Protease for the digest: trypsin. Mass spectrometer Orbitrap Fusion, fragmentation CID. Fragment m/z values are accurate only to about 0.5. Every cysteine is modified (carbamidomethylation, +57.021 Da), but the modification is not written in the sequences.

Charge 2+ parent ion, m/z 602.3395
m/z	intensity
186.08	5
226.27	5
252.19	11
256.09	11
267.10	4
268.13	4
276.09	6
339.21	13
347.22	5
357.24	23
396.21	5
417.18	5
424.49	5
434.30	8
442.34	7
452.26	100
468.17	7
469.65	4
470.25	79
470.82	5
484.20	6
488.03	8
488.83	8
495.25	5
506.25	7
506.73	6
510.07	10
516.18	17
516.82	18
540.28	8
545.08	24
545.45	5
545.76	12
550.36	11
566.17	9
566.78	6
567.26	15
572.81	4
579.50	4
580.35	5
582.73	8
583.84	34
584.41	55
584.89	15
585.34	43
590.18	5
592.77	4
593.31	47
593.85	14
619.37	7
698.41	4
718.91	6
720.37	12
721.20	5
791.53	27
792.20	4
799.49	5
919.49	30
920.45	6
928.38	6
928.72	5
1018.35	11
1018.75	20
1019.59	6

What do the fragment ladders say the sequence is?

A neutral mass of 1202.664 Da follows from the precursor at m/z 602.3395 with charge 2+.

y ions read from the C-terminal end; the starting point is water plus a proton (19.018):
y2 276.09: +257.07 = a gap that may be A + W, or C(+57.02) + P, or E + K/Q, or R + T (this step gives no order)
y4 506.25: +230.16 = a gap that may be D + D, or E + T, or M + V (this step gives no order)
y5 619.37: +113.12 = L/I
y6 720.37: +101.00 = T
y7 791.53: +71.16 = A
y8 919.49: +127.96 = K/Q
y9 1018.75: +99.26 = V
Between the last y ion and the whole peptide (MH+): 184.92 = a gap that may be A + N, or G + K/Q (this step gives no order)

b fragments, read from the N-terminus, starting with one proton (1.007):
b2 186.08: +185.07 = a gap that may be A + N, or G + K/Q (this step gives no order)
b? 484.20: +298.12 = unidentified residues
b? 698.41: +214.21 = a gap that may be D + V, or L/I + T (this step gives no order)
b? 799.49: +101.08 = T
b? 928.38: +128.89 = E
Remaining mass between the last b ion and MH+ - H2O: 257.28 = a gap that may be A + W, or C(+57.02) + P, or E + K/Q, or R + T (this step gives no order)

That gives <gap 185.07>V(K/Q)ATLTE<gap 257.07>; these steps do not settle the rest. L is written for L/I.

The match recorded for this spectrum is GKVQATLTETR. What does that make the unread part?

185.07: GK, 185.116 by calculation
257.07: TR, 257.149 by calculation
The peptide's calculated mass is 1202.662 Da.

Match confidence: very high, 99%
Ions assigned: {"b2": 186.08, "b3-H2O": 267.10, "y2": 276.09, "b5": 484.20, "y4": 506.25, "y9^2": 510.07, "b6-H2O": 567.26, "precursor-H2O^2": 593.31, "y5": 619.37, "b7": 698.41, "y6": 720.37, "y6 M+1": 721.20, "y7": 791.53, "b8": 799.49, "y8": 919.49, "y8 M+1": 920.45, "b9": 928.38, "y9": 1018.75, "y9 M+1": 1019.59}